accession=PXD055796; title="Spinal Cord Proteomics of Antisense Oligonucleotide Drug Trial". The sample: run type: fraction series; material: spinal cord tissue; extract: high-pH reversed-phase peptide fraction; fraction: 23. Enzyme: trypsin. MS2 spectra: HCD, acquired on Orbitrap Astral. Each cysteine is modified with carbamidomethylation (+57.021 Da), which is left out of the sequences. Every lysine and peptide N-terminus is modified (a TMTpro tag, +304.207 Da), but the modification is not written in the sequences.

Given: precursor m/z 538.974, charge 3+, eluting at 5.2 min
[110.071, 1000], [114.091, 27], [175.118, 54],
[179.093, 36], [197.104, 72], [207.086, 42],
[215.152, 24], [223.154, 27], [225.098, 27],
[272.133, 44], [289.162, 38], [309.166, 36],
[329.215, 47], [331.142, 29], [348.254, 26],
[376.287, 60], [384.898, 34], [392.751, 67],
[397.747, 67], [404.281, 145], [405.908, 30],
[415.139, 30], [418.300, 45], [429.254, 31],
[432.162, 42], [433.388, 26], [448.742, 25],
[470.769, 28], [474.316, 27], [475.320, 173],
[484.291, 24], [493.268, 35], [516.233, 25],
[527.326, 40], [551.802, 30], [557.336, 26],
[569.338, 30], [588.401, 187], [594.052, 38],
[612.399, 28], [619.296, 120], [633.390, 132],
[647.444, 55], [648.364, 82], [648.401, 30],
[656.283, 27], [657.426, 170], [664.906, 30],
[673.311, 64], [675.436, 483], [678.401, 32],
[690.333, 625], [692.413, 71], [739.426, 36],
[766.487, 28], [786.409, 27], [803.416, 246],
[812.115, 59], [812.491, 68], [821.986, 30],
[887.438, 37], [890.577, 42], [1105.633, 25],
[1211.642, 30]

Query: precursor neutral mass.
Computed: 1613.900 Da. Method: (m/z − 1.00728) × 3.

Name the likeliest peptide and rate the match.
VALSHIAGLCNR
ID confidence: almost certain, 99%
Lower-ranked matches: none close

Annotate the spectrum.
175.12  y1+
289.16  y2+
225.10  y3++
619.30  y5+
690.33  y6+
803.42  y7+
1211.64  y11+
404.28  b1+
475.32  b2+
588.40  b3+
675.44  b4+
812.49  b5+
527.33  b8++
272.13  y2-NH3+
432.16  y3-NH3+
673.31  y6-NH3+
657.43  b4-H2O+
397.75  b5-H2O++
376.29  a1+
331.14  int(GLC)
110.07  imm H

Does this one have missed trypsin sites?
None were missed.

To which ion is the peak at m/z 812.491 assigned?
You are looking at b5+ at m/z 812.491, which corresponds to the first 5 residues (VALSH), charge 1+.

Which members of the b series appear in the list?
b1, b2, b3, b4, b5 and b8.